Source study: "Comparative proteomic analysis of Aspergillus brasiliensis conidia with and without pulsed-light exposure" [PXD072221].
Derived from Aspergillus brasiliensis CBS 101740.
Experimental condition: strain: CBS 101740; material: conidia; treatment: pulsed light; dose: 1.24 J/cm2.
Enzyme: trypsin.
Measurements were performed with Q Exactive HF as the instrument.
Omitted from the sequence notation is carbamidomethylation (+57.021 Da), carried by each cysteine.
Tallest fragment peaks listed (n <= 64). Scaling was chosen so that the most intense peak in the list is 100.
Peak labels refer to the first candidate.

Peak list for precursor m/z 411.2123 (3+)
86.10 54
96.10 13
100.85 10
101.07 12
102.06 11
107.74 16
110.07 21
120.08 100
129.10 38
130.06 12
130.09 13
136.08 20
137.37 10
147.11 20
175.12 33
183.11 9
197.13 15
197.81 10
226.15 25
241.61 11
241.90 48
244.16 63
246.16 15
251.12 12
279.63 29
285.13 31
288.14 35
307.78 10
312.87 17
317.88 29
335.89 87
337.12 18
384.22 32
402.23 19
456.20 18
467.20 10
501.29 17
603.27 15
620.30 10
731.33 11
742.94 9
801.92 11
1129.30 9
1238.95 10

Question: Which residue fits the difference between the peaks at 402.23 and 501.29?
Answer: The spacing comes out at 99.06. That corresponds to valine (V), residue mass 99.07.

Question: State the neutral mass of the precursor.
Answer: Neutral mass: 1230.615 Da; formula: (m/z − 1.00728) × 3.

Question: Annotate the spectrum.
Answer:
  147.11 y1 +K
  244.16 y2 +P
  402.23 y4 +GT
  501.29 y5 +V
  285.13 b2 +FH
  456.20 b4 +NG
  603.27 b5 +F
  731.33 b6 +Q
  129.10 y1-H2O
  130.09 y1-NH3
  226.15 y2-H2O
  384.22 y4-H2O
  101.07 immonium Q
  110.07 immonium H
  120.08 immonium F

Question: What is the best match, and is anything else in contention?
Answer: FHNGFQVGTPK (0.99)

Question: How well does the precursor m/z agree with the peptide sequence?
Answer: The theoretical value, m/z 411.2121, yields a relative error of +0.4 ppm.

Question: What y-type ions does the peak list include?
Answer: y1, y2, y4 and y5.

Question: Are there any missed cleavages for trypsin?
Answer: Zero.